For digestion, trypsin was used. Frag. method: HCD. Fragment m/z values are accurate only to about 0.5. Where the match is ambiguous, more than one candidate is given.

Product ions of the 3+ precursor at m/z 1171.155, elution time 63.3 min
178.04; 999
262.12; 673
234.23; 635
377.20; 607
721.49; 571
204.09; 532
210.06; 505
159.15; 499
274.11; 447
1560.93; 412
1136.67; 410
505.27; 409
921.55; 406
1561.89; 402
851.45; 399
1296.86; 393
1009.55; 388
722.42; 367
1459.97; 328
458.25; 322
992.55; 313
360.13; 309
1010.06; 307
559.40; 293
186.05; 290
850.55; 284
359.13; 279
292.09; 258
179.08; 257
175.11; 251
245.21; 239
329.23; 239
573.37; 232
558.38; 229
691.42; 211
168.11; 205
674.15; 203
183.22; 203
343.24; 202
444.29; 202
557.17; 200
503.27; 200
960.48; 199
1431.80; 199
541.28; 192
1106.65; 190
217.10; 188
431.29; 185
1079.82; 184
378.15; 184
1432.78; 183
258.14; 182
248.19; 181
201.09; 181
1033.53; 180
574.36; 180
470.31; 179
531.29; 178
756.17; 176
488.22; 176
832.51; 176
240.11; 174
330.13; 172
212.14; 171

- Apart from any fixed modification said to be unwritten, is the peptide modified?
  Yes, this peptide has carbamidomethylation on C7, carbamidomethylation on C16 and carbamidomethylation on C21.

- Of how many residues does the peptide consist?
  A total of 32 residues.

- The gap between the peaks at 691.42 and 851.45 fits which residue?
  The interval measures 160.03 and matches cysteine (C) with carbamidomethylation, residue mass 160.03.

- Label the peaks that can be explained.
  248.19 = y2 +TK, 721.49 = y6, 850.55 = y7 +E, 921.55 = y8 +A, 992.55 = y9 +A, 1136.67 = y11 +GS, 1296.86 = y12 +C[Carbamidomethyl], 1560.93 = y14 +TY, 1009.55 = y18^2+, 262.12 = b2 +NF, 377.20 = b3 +D, 505.27 = b5 +AG, 691.42 = b6 +W, 851.45 = b7 +C[Carbamidomethyl], 832.51 = y7-H2O, 245.21 = b2-NH3, 359.13 = b3-H2O, 431.29 = b4-NH3, 1033.53 = b9-H2O, 234.23 = a2, 159.15 = imm(W), 378.15 = b3 M+1, 1561.89 = y14 M+1

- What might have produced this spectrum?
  {"NFDAGWC[Carbamidomethyl]SIGASNNPC[Carbamidomethyl]AETYC[Carbamidomethyl]GSAAESEKETK": 0.98}

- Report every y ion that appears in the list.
  y2, y6, y7, y8, y9, y11, y12, y14 and y18.